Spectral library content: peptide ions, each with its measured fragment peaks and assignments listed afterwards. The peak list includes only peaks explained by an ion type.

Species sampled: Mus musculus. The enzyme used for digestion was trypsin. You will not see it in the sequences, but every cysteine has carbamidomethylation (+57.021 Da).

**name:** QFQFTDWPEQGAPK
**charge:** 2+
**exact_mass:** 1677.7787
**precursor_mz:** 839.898
- 101.071 | 526 = a(1);
- 120.081 | 362 = immonium F;
- 129.102 | 445 = y(1)-H2O;
- 130.086 | 159 = y(1)-NH3;
- 147.113 | 262 = y(1);
- 159.092 | 287 = immonium W;
- 226.154 | 136 = y(2)-H2O;
- 227.102 | 101 = internal PE;
- 244.165 | 706 = y(2);
- 248.139 | 501 = a(2);
- 258.124 | 261 = b(2)-H2O;
- 259.107 | 285 = b(2)-NH3;
- 276.133 | 387 = b(2);
- 355.160 | 210 = internal PEQ;
- 372.226 | 206 = y(4);
- 386.180 | 202 = b(3)-H2O;
- 387.165 | 782 = b(3)-NH3;
- 404.192 | 283 = b(3);
- 412.181 | 89 = internal PEQG;
- 500.285 | 191 = y(5);
- 534.237 | 130 = b(4)-NH3;
- 726.376 | 999 = y(7);
- 749.327 | 205 = b(6)-H2O;
- 750.320 | 102 = b(6)-NH3;
- 830.890 | 92 = prec-H2O++;
- 831.392 | 208 = prec-NH3++;
- 912.459 | 556 = y(8);
- 935.401 | 114 = b(7)-H2O;
- 1128.534 | 404 = y(10);
- 1275.604 | 239 = y(11)
Assignment confidence: 0.99